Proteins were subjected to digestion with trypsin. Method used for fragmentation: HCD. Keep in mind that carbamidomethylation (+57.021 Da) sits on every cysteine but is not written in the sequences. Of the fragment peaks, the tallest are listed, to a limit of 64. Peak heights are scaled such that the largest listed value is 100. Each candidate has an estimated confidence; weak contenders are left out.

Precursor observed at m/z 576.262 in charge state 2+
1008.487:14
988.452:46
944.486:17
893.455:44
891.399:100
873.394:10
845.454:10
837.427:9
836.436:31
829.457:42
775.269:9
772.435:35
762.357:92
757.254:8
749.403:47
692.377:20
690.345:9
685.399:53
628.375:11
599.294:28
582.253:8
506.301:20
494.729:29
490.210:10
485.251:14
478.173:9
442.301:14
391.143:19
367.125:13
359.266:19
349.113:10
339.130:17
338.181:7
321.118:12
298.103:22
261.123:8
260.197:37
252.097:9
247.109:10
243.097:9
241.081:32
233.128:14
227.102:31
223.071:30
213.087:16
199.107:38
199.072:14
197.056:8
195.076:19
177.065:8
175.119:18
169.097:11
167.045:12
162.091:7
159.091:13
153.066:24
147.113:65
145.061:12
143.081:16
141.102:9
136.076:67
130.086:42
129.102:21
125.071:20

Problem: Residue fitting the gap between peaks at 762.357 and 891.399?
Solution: Measured gap 129.042 versus residue mass 129.043: a match to glutamate (E).

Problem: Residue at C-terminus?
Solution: Arginine, R.

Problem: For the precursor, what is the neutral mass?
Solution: 1150.509 Da, i.e. (m/z − 1.00728) × 2.

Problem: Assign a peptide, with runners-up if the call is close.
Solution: YPEYNFYR (prob. 0.99)

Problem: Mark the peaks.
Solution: [(175.119, "y1"), (338.181, "y2"), (485.251, "y3"), (599.294, "y4"), (762.357, "y5"), (891.399, "y6"), (988.452, "y7"), (494.729, "y7²⁺"), (261.123, "b2"), (873.394, "y6-H2O"), (233.128, "a2"), (136.076, "immonium Y")]

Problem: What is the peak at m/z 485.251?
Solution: It is y3 at m/z 485.251: the last 3 residues (FYR), charge 1+.

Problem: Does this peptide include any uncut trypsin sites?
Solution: No missed cleavages.